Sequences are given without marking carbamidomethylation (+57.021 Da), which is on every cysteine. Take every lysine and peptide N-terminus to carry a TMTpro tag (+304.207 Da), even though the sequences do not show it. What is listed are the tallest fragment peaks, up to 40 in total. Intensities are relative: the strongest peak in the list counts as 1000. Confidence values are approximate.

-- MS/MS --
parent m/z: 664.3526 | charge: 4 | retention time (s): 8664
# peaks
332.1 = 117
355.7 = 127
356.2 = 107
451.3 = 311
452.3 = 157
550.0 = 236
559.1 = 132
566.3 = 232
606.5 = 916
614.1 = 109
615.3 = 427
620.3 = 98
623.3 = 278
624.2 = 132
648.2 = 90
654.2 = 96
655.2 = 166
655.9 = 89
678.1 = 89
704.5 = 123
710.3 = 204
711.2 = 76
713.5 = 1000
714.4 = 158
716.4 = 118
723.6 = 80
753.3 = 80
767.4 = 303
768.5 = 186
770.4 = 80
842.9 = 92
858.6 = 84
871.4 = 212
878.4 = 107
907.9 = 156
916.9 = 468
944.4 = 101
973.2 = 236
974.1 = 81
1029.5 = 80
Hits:
1. YDAIFDSLSPVDGFLSGDK (near certain)
Modified residues: only the fixed ones | Monoisotopic mass: 2653.3772 Da | Precursor mass error: +1.5 ppm | Intensity explained: 57% | Backbone bonds with an ion: 11 of 18 | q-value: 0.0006 | Protein match: Epidermal growth factor receptor substrate 15 (Eps15, P42567) | Neutral mass: 2653.381 Da | Order not fixed by the main ion series: Y1-A3, F5-D6, S9-G13
What each peak is: 713.5 is y11++; 916.9 is b14++; 615.3 is b8++; 451.3 is y1; 767.4 is b4; 623.3 is y3; 973.2 is b15++; 566.3 is y2; 710.3 is y4; 768.5 is b4 M+1; 624.2 is y3 M+1; 355.7 is y4++; 704.5 is y11-H2O++; 944.4 is y15++; 654.2 is b3; 842.9 is b13++; 770.4 is y12++; 1029.5 is b6; 711.2 is y4 M+1

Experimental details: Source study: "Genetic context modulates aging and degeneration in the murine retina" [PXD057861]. Source species: Mus musculus. Conditions of this sample: material: retina; mixed conditions: nine mouse strains at 4, 12 and 18 months, both sexes, plus pooled carrier channel. Cleavage enzyme: trypsin. Instrument: Orbitrap Eclipse; fragmentation: CID. Expect fragment mass errors of up to 0.5 m/z.